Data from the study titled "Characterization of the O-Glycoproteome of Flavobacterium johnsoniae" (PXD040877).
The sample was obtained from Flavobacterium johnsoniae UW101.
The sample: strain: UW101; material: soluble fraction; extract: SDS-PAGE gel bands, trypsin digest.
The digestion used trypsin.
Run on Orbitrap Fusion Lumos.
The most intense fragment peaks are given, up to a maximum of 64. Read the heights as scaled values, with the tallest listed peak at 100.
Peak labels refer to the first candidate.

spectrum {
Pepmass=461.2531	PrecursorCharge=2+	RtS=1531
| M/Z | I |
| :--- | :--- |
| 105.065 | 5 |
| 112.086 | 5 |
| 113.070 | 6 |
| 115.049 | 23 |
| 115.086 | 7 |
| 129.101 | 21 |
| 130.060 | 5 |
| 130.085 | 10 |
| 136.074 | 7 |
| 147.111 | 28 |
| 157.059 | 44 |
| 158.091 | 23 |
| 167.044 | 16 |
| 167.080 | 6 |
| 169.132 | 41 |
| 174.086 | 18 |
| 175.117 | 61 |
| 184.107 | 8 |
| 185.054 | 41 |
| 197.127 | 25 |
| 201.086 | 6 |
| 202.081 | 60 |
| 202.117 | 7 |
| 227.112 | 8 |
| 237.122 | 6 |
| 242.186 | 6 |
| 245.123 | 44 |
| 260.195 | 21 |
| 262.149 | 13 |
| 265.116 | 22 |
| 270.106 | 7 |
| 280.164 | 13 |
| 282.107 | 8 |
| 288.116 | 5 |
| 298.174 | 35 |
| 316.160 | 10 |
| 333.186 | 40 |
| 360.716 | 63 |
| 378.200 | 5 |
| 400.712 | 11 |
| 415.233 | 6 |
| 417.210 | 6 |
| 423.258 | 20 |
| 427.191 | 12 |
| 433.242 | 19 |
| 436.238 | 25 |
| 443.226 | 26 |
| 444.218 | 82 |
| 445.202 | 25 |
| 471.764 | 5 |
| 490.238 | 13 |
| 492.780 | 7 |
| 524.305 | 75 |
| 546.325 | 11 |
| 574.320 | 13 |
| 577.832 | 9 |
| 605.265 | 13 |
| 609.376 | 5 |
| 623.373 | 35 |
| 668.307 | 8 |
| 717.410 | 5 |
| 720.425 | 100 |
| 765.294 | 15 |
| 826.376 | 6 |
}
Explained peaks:
mz,ion
147.111,y1
260.195,y2
423.258,y3
524.305,y4
623.373,y5
720.425,y6
360.716,y6++
202.081,b2
129.101,y1-H2O
130.085,y1-NH3
242.186,y2-H2O
185.054,b2-NH3
282.107,b3-NH3
174.086,a2
280.164,int(PVT-H2O)
298.174,int(PVT)
378.200,int(TYI)
574.320,int(PVTYI)
136.074,Y immonium
Plausible peptides:
* SNPVTYIK - 0.99
Molecular formula: C42H68N10O13; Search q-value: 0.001; Protein match: UvrABC system protein A (Fjoh_2429, A5FH69); Location: 687-694; Protein's organism: Flavobacterium johnsoniae; Observed mass: 920.492 Da; Stretches of unproven order: S1-N2